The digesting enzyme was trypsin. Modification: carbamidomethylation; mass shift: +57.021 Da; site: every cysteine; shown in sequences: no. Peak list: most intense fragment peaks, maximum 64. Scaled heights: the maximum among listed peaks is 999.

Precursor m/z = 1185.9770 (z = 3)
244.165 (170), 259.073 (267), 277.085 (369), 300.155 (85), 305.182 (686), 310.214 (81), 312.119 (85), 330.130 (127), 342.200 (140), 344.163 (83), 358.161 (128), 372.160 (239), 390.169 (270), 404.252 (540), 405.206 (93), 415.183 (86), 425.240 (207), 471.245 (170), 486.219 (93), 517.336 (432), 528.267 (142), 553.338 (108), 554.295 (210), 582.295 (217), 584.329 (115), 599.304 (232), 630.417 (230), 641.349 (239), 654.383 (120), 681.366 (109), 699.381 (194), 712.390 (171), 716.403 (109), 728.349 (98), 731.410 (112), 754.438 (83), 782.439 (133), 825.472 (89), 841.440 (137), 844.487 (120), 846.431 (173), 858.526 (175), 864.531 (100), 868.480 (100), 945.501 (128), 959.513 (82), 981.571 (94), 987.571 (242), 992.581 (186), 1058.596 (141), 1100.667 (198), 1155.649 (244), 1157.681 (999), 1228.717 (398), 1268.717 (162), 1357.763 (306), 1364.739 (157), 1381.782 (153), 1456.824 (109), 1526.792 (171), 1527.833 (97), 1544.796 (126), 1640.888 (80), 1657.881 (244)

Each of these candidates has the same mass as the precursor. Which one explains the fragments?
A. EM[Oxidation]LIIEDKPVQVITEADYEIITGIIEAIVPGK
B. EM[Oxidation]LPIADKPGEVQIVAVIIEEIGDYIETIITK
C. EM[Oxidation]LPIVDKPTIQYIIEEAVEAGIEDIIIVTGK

(C)

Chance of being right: 99%
Identified fragments:
m/z 1157.681: y11
m/z 305.182: y3
m/z 404.252: y4
m/z 517.336: y5
m/z 1228.717: y12
m/z 277.085: b2
m/z 1357.763: y13
m/z 390.169: b3
m/z 259.073: b2-H2O
m/z 1657.881: b14
m/z 987.571: y9
m/z 372.160: b3-H2O
m/z 630.417: y6
m/z 582.295: b5-H2O
m/z 425.240: internal-PIVD
m/z 1100.667: y10
m/z 699.381: b6
m/z 858.526: y8
m/z 1526.792: b13-H2O
m/z 471.245: internal-IEDI
m/z 1364.739: b12-NH3
m/z 342.200: internal-DII
m/z 358.161: internal-IED
m/z 330.130: internal-EEA
m/z 1544.796: b13
m/z 1456.824: y14
m/z 716.403: internal-PTIQYI
m/z 681.366: b6-H2O
m/z 553.338: internal-PIVDK
m/z 415.183: internal-GIED
m/z 312.119: internal-EEA-H2O
m/z 300.155: internal-EAV
m/z 310.214: internal-PIV
m/z 1640.888: b14-NH3